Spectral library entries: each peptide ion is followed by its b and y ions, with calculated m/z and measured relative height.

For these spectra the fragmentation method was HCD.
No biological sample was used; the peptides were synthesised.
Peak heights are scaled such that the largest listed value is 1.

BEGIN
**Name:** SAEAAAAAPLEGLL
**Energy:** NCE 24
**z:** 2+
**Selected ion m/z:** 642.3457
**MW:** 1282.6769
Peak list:
> 132.102 0.190 (y1)
> 159.076 0.080 (b2)
> 245.186 0.180 (y2)
> 288.119 0.130 (b3)
> 302.207 0.060 (y3)
> 359.156 0.170 (b4)
> 430.193 0.290 (b5)
> 431.250 0.060 (y4)
> 501.230 0.340 (b6)
> 572.267 0.510 (b7)
> 641.387 1.000 (y6)
> 643.305 0.660 (b8)
> 712.424 0.540 (y7)
> 740.357 0.020 (b9)
> 783.461 0.130 (y8)
> 853.441 0.050 (b10)
> 854.498 0.130 (y9)
> 925.535 0.040 (y10)
> 982.484 0.080 (b11)
> 996.572 0.020 (y11)
> 1039.505 0.560 (b12)
> 1152.589 0.100 (b13)
END

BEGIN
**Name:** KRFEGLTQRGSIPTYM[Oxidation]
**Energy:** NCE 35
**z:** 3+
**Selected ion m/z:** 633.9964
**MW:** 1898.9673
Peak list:
> 166.053 1.000 (y1)
> 285.203 0.030 (b2)
> 329.117 0.370 (y2)
> 430.164 0.020 (y3)
> 527.217 0.130 (y4)
> 558.817 0.050 (b9++)
> 561.314 0.050 (b4)
> 587.328 0.010 (b10++)
> 630.844 0.200 (b11++)
> 687.386 0.390 (b12++)
> 735.912 0.020 (b13++)
> 786.436 0.210 (b14++)
> 832.468 0.070 (b7)
> 867.968 0.110 (b15++)
END

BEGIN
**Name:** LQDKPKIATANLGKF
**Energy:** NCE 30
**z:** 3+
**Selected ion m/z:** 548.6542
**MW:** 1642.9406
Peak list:
> 166.086 1.000 (y1)
> 242.150 0.380 (b2)
> 294.181 0.160 (y2)
> 351.203 0.150 (y3)
> 355.713 0.040 (b6++)
> 357.177 0.130 (b3)
> 412.255 0.120 (b7++)
> 447.774 0.060 (b8++)
> 464.287 0.070 (y4)
> 485.272 0.070 (b4)
> 498.298 0.040 (b9++)
> 533.816 0.040 (b10++)
> 578.330 0.150 (y5)
> 580.345 0.180 (y11++)
> 590.838 0.100 (b11++)
> 644.393 0.100 (y12++)
> 647.380 0.070 (b12++)
> 649.367 0.160 (y6)
> 675.891 0.090 (b13++)
> 701.906 0.420 (y13++)
> 710.420 0.210 (b6)
> 750.414 0.210 (y7)
> 765.936 0.190 (y14++)
> 821.452 0.190 (y8)
> 823.504 0.040 (b7)
> 934.536 0.050 (y9)
> 1159.683 0.070 (y11)
> 1180.668 0.040 (b11)
END

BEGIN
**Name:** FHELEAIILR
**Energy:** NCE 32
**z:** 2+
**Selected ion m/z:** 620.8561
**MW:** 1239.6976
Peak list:
> 175.119 0.100 (y1)
> 285.135 0.740 (b2)
> 288.203 0.020 (y2)
> 401.287 0.030 (y3)
> 414.177 0.300 (b3)
> 514.371 0.040 (y4)
> 527.261 0.030 (b4)
> 547.322 0.530 (y9++)
> 585.408 0.140 (y5)
> 656.304 0.030 (b5)
> 714.451 0.240 (y6)
> 727.341 0.030 (b6)
> 827.535 0.510 (y7)
> 840.425 0.020 (b7)
> 953.509 0.010 (b8)
> 956.578 1.000 (y8)
> 1093.636 0.020 (y9)
END

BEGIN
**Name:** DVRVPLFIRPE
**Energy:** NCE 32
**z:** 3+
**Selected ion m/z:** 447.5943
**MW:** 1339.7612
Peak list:
> 186.106 0.020 (b3++)
> 215.103 0.020 (b2)
> 235.640 0.040 (b4++)
> 245.113 0.160 (y2)
> 257.653 0.020 (y4++)
> 284.166 0.360 (b5++)
> 331.187 0.050 (y5++)
> 340.708 0.020 (b6++)
> 371.204 0.210 (b3)
> 401.214 0.240 (y3)
> 436.255 0.010 (y7++)
> 470.272 1.000 (b4)
> 514.298 0.690 (y4)
> 548.835 0.010 (b9++)
> 563.840 0.100 (y9++)
> 567.325 0.020 (b5)
> 661.367 1.000 (y5)
> 680.409 0.400 (b6)
> 774.451 0.090 (y6)
> 827.477 0.050 (b7)
> 871.504 0.010 (y7)
END

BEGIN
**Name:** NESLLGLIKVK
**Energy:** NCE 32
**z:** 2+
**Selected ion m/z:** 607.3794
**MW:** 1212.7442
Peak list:
> 147.113 0.220 (y1)
> 244.093 1.000 (b2)
> 246.181 0.230 (y2)
> 331.125 0.440 (b3)
> 374.276 0.310 (y3)
> 385.779 0.030 (y7++)
> 444.209 0.110 (b4)
> 485.837 0.100 (y9++)
> 487.360 0.190 (y4)
> 550.358 0.070 (y10++)
> 557.293 0.050 (b5)
> 600.444 0.090 (y5)
> 614.314 0.020 (b6)
> 657.466 0.940 (y6)
> 727.398 0.060 (b7)
> 770.550 0.850 (y7)
> 840.483 0.030 (b8)
> 883.634 0.300 (y8)
> 968.578 0.010 (b9)
> 970.666 0.730 (y9)
> 1067.646 0.070 (b10)
> 1099.708 0.030 (y10)
END

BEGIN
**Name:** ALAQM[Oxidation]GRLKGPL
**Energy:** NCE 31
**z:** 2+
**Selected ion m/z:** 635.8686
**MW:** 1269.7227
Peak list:
> 132.102 0.065 (y1)
> 185.128 0.591 (b2)
> 229.155 1.000 (y2)
> 256.166 0.172 (b3)
> 286.176 0.624 (y3)
> 414.271 0.172 (y4)
> 508.289 0.151 (y9++)
> 543.808 0.807 (y10++)
> 570.321 0.215 (b11++)
> 600.350 0.108 (y11++)
> 740.478 0.312 (y7)
> 857.466 0.108 (b8)
> 887.513 0.204 (y8)
> 985.561 0.441 (b9)
> 1015.572 0.183 (y9)
> 1042.583 0.258 (b10)
> 1086.609 0.344 (y10)
END

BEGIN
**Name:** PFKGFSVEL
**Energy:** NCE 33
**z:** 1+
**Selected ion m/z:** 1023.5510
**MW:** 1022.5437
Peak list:
> 245.128 0.680 (b2)
> 261.145 0.050 (y2)
> 373.223 0.790 (b3)
> 430.245 0.510 (b4)
> 577.313 0.580 (b5)
> 664.345 0.600 (b6)
> 763.414 1.000 (b7)
> 779.430 0.690 (y7)
> 892.456 0.710 (b8)
> 926.498 0.130 (y8)
END